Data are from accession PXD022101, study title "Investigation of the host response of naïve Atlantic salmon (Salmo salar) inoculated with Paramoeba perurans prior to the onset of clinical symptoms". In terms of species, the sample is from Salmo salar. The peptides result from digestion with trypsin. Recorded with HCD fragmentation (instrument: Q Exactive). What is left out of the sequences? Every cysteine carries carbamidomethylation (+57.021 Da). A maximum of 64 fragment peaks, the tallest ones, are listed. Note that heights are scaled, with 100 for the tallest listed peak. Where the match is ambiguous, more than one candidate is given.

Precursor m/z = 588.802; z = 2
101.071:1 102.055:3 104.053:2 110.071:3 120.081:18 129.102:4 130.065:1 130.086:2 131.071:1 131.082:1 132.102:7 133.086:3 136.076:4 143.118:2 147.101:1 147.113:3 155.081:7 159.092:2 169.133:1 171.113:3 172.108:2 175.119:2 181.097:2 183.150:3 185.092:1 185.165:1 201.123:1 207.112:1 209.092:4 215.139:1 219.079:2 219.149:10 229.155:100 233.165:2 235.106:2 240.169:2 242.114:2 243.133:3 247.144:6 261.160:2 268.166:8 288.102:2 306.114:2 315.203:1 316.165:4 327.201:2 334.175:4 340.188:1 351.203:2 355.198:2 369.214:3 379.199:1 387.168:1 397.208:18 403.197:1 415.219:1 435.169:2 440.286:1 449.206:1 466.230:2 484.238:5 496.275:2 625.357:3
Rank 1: VFSMSPGLEPL [0.98]
Elemental formula: C54H85N11O16S; Theoretical neutral mass: 1175.5896 Da; Share of listed intensity explained: 74%; Bonds covered: 5 of 10; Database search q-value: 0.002; Measured neutral mass: 1175.589 Da; Peptide ends: one end was not made by the enzyme; Stretches of unproven order: V1-F2, M4-S5, P6-E9
Ions assigned: 102.055 = immonium E, 104.053 = immonium M, 120.081 = immonium F, 132.102 = y1, 143.118 = GL-28 internal, 155.081 = PG internal, 171.113 = GL internal, 185.092 = SP internal, 207.112 = FS-28 internal, 215.139 = LE-28 internal, 219.079 = SM internal, 219.149 = a2, 229.155 = y2, 235.106 = FS internal, 242.114 = SPG internal, 243.133 = LE internal, 247.144 = b2, 268.166 = PGL internal, 288.102 = SMS-18 internal, 306.114 = SMS internal, 316.165 = b3-18, 334.175 = b3, 340.188 = y3-18, 355.198 = SPGL internal, 397.208 = PGLE internal, 625.357 = y6